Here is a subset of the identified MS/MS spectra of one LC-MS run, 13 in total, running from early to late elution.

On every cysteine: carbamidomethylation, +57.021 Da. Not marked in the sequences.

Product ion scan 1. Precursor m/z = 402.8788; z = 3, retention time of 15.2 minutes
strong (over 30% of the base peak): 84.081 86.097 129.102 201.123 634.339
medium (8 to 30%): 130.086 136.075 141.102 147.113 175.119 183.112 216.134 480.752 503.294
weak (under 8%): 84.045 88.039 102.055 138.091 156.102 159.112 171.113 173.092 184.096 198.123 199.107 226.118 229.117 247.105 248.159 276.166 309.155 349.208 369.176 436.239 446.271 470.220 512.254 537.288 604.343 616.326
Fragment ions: 147.113 y1; 248.159 y2; 349.208 y3; 436.239 y4; 537.288 y5; 634.339 y6; 229.117 b2; 129.102 y1-H2O; 130.086 y1-NH3; 616.326 y6-H2O; 480.752 y9-H2O(2+); 88.039 a1; 201.123 a2; 171.113 internal PT-CO; 198.123 internal SK-H2O; 199.107 internal PT; 216.134 internal SK; 84.045 imm E-H2O; 84.081 imm K-NH3; 86.097 imm L/I; 102.055 imm E
Sequence: DLESKPTSTTK (0.99)
Protein match: Microtubule-associated protein futsch,Electromotor neuron-associated protein 2 (MEDL_48354, A0A8S3TQ29)
Protein positions: 482-492
Measured neutral mass: 1205.615 Da
Order taken from the database: D1-L2, E3-K5

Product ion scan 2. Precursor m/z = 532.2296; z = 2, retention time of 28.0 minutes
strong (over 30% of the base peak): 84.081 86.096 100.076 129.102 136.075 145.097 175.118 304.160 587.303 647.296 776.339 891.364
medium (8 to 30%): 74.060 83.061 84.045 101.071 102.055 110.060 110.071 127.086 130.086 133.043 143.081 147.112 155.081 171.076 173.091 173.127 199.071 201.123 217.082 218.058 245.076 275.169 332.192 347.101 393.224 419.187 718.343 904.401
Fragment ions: 175.118 y1; 304.160 y2; 419.187 y3; 647.296 y5; 776.339 y6; 891.364 y7; 173.091 b2; 155.081 b2-H2O; 145.097 a2; 199.071 internal TD-H2O; 217.082 internal TD; 245.076 internal DE; 74.060 imm T; 84.045 imm E-H2O; 86.096 imm L/I; 102.055 imm E
Sequence: ATDEDLDER (0.99)
Protein match: Uncharacterized protein (MEDL_59318, A0A8S3UM90)
Protein positions: 311-319
Measured neutral mass: 1062.445 Da
Order taken from the database: A1-T2, D5-L6

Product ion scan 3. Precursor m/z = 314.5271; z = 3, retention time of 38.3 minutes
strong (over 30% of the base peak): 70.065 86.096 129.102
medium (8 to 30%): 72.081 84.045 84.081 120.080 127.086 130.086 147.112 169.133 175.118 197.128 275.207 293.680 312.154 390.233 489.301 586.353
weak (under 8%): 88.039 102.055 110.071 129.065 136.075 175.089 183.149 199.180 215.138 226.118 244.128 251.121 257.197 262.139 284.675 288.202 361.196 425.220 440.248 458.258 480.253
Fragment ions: 147.112 y1; 275.207 y2; 390.233 y3; 489.301 y4; 586.353 y5; 293.680 y5(2+); 129.102 y1-H2O; 130.086 y1-NH3; 257.197 y2-H2O; 284.675 y5-H2O(2+); 102.055 a1; 215.138 a2; 169.133 internal PV-CO; 197.128 internal PV; 244.128 internal DK; 312.154 internal PVD; 440.248 internal PVDK; 70.065 imm P; 72.081 imm V; 84.045 imm E-H2O; 84.081 imm K-NH3; 86.096 imm L/I; 88.039 imm D
Sequence: ELLPVDKK (0.99)
Protein match: E1.1.1.30 (MEDL_68678, A0A8S3VJH1)
Protein positions: 52-59
Measured neutral mass: 940.559 Da
Order taken from the database: E1-L3

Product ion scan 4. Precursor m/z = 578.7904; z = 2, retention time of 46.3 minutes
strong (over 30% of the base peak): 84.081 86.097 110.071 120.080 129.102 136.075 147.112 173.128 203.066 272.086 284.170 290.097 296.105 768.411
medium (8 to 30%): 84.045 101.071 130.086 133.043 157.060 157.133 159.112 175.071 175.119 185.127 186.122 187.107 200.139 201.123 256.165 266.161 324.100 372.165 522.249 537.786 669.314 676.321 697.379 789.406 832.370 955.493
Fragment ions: 147.112 y1; 284.170 y2; 697.379 y5; 768.411 y6; 203.066 b2; 290.097 b3; 129.102 y1-H2O; 130.086 y1-NH3; 266.161 y2-H2O; 272.086 b3-H2O; 175.071 a2; 372.165 internal AWN; 84.081 imm K-NH3; 86.097 imm L/I; 110.071 imm H
Sequence: SDSVAWNIHK (0.99)
Measured neutral mass: 1155.566 Da
Order taken from the database: S1-D2, W6-I8

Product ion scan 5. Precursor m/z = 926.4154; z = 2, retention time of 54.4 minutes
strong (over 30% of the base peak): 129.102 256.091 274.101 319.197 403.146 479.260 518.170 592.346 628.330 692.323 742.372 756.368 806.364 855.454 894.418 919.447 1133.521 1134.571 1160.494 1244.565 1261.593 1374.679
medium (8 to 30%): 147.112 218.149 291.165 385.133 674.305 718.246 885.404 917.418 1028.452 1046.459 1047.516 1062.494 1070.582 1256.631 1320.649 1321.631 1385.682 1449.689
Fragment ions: 147.112 y1; 218.149 y2; 319.197 y3; 692.323 y6; 806.364 y7; 919.447 y8; 1134.571 y10; 1320.649 y12; 1449.689 y13; 274.101 b3; 403.146 b4; 718.246 b7; 1046.459 b10; 1160.494 b11; 129.102 y1-H2O; 628.330 y6-CH4SO; 674.305 y6-H2O; 742.372 y7-CH4SO; 855.454 y8-CH4SO; 1070.582 y10-CH4SO; 1385.682 y13-CH4SO; 256.091 b3-H2O; 385.133 b4-H2O; 1028.452 b10-H2O; 894.418 precursor-CH4SO(2+); 917.418 precursor-H2O(2+)
Sequence: [Acetyl]-SSGEEDASKLNPM[Oxidation]ETAK (0.99)
Protein match: SLC25A23S (MEDL_18831, A0A8S3RCR9)
Protein positions: 2-18
Measured neutral mass: 1850.816 Da
Order taken from the database: S1-G3, D6-A7, S8-K9, P12-E14

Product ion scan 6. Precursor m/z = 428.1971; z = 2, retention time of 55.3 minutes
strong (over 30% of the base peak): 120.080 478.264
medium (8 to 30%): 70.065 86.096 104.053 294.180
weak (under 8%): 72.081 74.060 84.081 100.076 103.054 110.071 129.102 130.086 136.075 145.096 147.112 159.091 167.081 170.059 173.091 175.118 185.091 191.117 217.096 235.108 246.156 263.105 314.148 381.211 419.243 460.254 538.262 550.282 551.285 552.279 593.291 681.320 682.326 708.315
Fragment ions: 147.112 y1; 294.180 y2; 381.211 y3; 478.264 y4; 593.291 y5; 708.315 y6; 263.105 b2; 129.102 y1-H2O; 130.086 y1-NH3; 460.254 y4-H2O; 235.108 a2; 167.081 internal PS-H2O; 185.091 internal PS; 70.065 imm P; 84.081 imm K-NH3; 120.080 imm F
Sequence: FDDPSFK (0.99)
Protein match: Isocitrate dehydrogenase [NAD] subunit, mitochondrial (MEDL_25623, A0A8S3RXX1)
Protein positions: 115-121
Measured neutral mass: 854.380 Da
Order taken from the database: none

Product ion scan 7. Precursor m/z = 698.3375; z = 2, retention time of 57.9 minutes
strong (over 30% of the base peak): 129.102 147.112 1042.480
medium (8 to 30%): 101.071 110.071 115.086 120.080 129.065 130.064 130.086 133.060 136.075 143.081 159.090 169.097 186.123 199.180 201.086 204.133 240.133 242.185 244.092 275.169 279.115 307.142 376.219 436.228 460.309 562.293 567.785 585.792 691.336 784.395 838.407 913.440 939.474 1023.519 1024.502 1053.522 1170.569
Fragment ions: 147.112 y1; 460.309 y4; 939.474 y8; 1053.522 y9; 143.081 b2; 129.102 y1-H2O; 130.086 y1-NH3; 242.185 y2-H2O; 115.086 a2; 186.123 a3; 136.075 imm Y
Sequence: AAAENSDNYSLIK (0.90)
Protein match: Ig-like domain-containing protein (MEDL_68926, A0A8S3VIC8)
Protein positions: 204-216
Measured neutral mass: 1394.660 Da
Order taken from the database: A3-E4, S6-Y9, S10-I12
Apparently also in the isolation window: GADQGKFEWTAGK (2+, m/z 697.84): 129.065 b2; 204.133 y2; 244.092 b3; 275.169 y3; 376.219 y4; 562.293 y5; 691.336 y6; 838.407 y7; 1023.519 y9

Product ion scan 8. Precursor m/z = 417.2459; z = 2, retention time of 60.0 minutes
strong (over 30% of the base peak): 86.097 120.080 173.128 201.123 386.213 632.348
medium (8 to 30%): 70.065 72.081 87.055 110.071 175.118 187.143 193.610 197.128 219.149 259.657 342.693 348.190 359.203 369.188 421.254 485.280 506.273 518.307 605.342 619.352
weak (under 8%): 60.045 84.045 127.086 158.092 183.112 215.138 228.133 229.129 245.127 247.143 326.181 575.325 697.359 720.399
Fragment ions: 175.118 y1; 421.254 y3; 518.307 y4; 259.657 y4(2+); 619.352 y5; 720.399 y6; 215.138 b2; 158.092 y1-NH3; 197.128 b2-H2O; 187.143 a2; 70.065 imm P; 72.081 imm V; 86.097 imm L/I; 120.080 imm F
Sequence: LTTPFVR (0.99)
Measured neutral mass: 832.477 Da
Order taken from the database: F5-V6

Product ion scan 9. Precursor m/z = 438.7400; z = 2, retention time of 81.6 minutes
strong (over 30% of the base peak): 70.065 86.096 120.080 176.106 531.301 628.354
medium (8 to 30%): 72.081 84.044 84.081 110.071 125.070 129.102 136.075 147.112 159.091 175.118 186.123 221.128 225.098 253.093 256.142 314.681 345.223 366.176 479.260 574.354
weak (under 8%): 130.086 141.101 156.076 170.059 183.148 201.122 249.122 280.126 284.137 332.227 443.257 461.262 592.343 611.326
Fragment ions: 175.118 y1; 345.223 y3; 531.301 y4; 628.354 y5; 314.681 y5(2+); 249.122 b2; 611.326 y5-NH3; 221.128 a2; 256.142 internal PW-CO; 284.137 internal PW; 70.065 imm P; 86.096 imm L/I; 120.080 imm F; 159.091 imm W
Sequence: FTPWGLR (0.90)
Protein match: beta-glucosidase (MEDL_24477, A0A8S3RN05)
Protein positions: 832-838
Measured neutral mass: 875.465 Da
Order taken from the database: F1-T2, G5-L6

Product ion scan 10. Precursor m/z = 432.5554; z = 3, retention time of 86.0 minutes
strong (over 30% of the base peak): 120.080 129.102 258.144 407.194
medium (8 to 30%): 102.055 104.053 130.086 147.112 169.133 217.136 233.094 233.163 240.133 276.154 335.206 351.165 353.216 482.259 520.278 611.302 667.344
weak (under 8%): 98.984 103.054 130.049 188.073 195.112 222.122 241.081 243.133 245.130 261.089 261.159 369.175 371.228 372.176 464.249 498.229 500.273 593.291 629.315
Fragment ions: 147.112 y1; 276.154 y2; 407.194 y3; 520.278 y4; 667.344 y5; 258.144 b2; 371.228 b3; 500.273 b4; 629.315 b5; 129.102 y1-H2O; 130.086 y1-NH3; 240.133 b2-H2O; 353.216 b3-H2O; 482.259 b4-H2O; 611.302 b5-H2O; 102.055 a1; 217.136 internal LM-CO; 233.094 internal ME-CO; 233.163 internal FL-CO; 243.133 internal LE; 245.130 internal LM; 261.089 internal ME; 261.159 internal FL; 372.176 internal LEE; 104.053 imm M; 120.080 imm F
Sequence: EKLEEFLMEK (0.99)
Measured neutral mass: 1294.644 Da
Order taken from the database: E1-K2

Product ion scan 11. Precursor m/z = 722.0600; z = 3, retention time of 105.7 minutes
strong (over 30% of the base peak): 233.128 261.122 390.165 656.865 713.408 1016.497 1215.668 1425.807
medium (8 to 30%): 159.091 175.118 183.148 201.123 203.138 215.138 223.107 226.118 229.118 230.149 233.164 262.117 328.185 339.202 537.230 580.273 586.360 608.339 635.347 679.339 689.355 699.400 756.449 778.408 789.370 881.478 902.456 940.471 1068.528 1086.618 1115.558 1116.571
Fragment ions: 203.138 y2; 230.149 b2; 635.347 b5; 1086.618 b9; 1215.668 b10; 608.339 b10(2+); 656.865 b11(2+); 1425.807 b12; 713.408 b12(2+); 339.202 internal PQI; 390.165 internal PYE; 537.230 internal PYEF
Sequence: TKYNKPQILEPIPYEFIA (0.90)
Protein match: Large ribosomal subunit protein eL21 (MEDL_38695, A0A8S3T170)
Protein positions: 143-160
Measured neutral mass: 2163.158 Da
Order taken from the database: T1-K2, Y3-K5, P6-L9, P13-F16, I17-A18

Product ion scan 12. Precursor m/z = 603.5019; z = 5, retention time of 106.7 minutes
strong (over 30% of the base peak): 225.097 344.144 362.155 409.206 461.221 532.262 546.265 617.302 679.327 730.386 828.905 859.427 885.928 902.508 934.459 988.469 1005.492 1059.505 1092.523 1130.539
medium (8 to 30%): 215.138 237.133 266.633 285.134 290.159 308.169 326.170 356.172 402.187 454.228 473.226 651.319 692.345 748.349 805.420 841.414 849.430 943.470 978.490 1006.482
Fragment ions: 409.206 y3; 546.265 y4; 617.302 y5; 730.386 y6; 859.427 y7; 988.469 y8; 1059.505 y9; 1130.539 y10; 225.097 b2; 362.155 b3; 461.221 b4; 532.262 b5; 266.633 b5(2+); 679.327 b6; 828.905 b15(2+); 885.928 b16(2+); 841.414 y7-H2O; 344.144 b3-H2O; 748.349 b7-H2O; 215.138 internal LT; 237.133 internal HV; 285.134 internal HF; 308.169 internal HVA; 356.172 internal AHF; 454.228 internal PIEN
Sequence: SHHVAFSAELTHPIENIAAEEIAHFDK (0.99)
Protein match: EP protein (Q6UQ16)
Protein positions: 105-131
Measured neutral mass: 3012.473 Da
Order taken from the database: S1-H2, S7-E15, F25-K27

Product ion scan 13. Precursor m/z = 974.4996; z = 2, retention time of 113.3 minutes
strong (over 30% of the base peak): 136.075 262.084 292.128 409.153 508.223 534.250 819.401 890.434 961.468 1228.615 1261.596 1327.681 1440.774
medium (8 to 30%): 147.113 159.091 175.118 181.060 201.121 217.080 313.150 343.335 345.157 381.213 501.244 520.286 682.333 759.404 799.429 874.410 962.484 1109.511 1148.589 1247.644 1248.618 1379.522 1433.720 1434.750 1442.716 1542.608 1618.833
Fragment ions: 147.113 y1; 381.213 y3; 799.429 y7; 1228.615 y11; 1327.681 y12; 1440.774 y13; 262.084 b2; 409.153 b3; 508.223 b4; 345.157 b3-CH4SO; 819.401 b15-NH3(2+)
Sequence: NM[Oxidation]FVLVDADKTGFISFK (0.99)
Protein match: DUOX (MEDL_49121, A0A8S3TS27)
Protein positions: 348-364
Measured neutral mass: 1946.985 Da
Order taken from the database: N1-M2, D7-K10, T11-I14, S15-F16

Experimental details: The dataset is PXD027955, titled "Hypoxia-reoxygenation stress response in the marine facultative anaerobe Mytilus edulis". Source species: Mytilus edulis. Sample conditions: material: digestive gland mitochondria; extract: phosphoprotein enrichment; treatment: hypoxia-reoxygenation (10 min anoxia, 15 min reoxygenation). Cleavage enzyme: trypsin. Acquired on Q Exactive.